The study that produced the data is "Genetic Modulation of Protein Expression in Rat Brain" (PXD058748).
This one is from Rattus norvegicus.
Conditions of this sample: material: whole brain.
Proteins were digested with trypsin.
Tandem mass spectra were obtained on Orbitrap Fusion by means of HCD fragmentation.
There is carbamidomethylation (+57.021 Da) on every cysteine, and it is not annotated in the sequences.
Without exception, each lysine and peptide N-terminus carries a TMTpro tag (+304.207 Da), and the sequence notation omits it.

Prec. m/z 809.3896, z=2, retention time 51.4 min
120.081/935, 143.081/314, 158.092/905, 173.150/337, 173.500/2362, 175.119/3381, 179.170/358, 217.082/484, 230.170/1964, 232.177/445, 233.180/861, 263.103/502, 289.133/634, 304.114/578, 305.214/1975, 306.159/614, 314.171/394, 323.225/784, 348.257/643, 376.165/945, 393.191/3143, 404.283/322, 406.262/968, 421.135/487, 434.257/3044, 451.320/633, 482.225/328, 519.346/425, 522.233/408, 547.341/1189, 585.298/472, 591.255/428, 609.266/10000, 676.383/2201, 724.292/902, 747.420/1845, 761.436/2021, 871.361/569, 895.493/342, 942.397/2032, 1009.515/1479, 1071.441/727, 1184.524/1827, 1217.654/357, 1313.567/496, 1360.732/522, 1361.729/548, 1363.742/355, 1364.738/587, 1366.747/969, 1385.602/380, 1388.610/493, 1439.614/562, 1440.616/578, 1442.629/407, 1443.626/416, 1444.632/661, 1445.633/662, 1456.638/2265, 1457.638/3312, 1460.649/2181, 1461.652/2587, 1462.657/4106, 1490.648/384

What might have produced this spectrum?
EIEAFDSESMR, probability 0.99

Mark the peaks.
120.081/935 immonium F, 143.081/314 none, 158.092/905 y1-NH3, 173.150/337 none, 173.500/2362 none, 175.119/3381 y1, 179.170/358 none, 217.082/484 int SE, 230.170/1964 none, 232.177/445 none, 233.180/861 none, 263.103/502 int FD, 289.133/634 y2-NH3, 304.114/578 int SES, 305.214/1975 whole tag, 306.159/614 y2, 314.171/394 int IEA, 323.225/784 none, 348.257/643 none, 376.165/945 y3-NH3, 393.191/3143 y3, 404.283/322 none, 406.262/968 a1, 421.135/487 none, 434.257/3044 b1, 451.320/633 none, 482.225/328 none, 519.346/425 a2, 522.233/408 y4, 547.341/1189 b2, 585.298/472 none, 591.255/428 y5-H2O, 609.266/10000 y5, 676.383/2201 b3, 724.292/902 y6, 747.420/1845 b4, 761.436/2021 none, 871.361/569 y7, 895.493/342 none, 942.397/2032 y8, 1009.515/1479 b6, 1071.441/727 y9, 1184.524/1827 y10, 1217.654/357 none, 1313.567/496 none, 1360.732/522 none, 1361.729/548 none, 1363.742/355 none, 1364.738/587 none, 1366.747/969 none, 1385.602/380 none, 1388.610/493 none, 1439.614/562 none, 1440.616/578 none, 1442.629/407 none, 1443.626/416 none, 1444.632/661 none, 1445.633/662 none, 1456.638/2265 none, 1457.638/3312 none, 1460.649/2181 none, 1461.652/2587 none, 1462.657/4106 none, 1490.648/384 none

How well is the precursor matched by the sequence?
Theory gives m/z 809.3911; the error is then -1.9 ppm.

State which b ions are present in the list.
b1, b2, b3, b4 and b6.

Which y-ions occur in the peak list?
y1, y2, y3, y4, y5, y6, y7, y8, y9 and y10.